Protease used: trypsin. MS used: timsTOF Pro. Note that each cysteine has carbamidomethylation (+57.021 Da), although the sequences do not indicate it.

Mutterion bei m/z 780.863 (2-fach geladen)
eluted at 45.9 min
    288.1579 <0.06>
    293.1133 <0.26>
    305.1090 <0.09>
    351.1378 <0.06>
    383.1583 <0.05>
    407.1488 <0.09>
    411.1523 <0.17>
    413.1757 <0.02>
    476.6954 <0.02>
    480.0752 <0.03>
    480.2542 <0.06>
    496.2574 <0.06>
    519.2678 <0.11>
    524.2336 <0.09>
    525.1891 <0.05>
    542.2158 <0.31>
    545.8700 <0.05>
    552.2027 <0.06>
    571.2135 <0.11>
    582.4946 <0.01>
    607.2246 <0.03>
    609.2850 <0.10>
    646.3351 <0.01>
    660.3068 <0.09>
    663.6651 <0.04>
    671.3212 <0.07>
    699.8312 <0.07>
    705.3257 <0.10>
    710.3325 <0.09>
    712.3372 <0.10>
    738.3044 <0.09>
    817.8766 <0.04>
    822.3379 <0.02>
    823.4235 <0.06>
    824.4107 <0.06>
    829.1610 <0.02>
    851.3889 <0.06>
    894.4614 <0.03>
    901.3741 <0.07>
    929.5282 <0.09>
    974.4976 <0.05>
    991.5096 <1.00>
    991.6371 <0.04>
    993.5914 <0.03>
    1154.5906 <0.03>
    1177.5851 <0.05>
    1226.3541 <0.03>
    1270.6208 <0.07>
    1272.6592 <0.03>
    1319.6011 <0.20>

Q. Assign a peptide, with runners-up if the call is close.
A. YEGGYPALTEVM[+15.9949]SK
Reliability: confident
Next best: n/a

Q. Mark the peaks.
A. 293.1133 = b2 | 407.1488 = b4 | 480.2542 = y4 | 496.2574 = y9²⁺ | 552.2027 = b5-H2O | 609.2850 = y5 | 646.3351 = y6-CH4SO | 710.3325 = y6 | 738.3044 = b7 | 823.4235 = y7 | 851.3889 = b8 | 894.4614 = y8 | 974.4976 = y9-NH3 | 991.5096 = y9 | 1154.5906 = y10

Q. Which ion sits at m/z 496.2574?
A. m/z 496.2574 = y9²⁺; the last 9 residues (PALTEVMSK), charge 2+.

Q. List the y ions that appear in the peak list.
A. y4, y5, y6, y7, y8, y9 and y10.

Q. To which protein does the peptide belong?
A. Glioblastoma amplified sequence (NIPSNAP2, Q3SWX4), residues 130 to 143.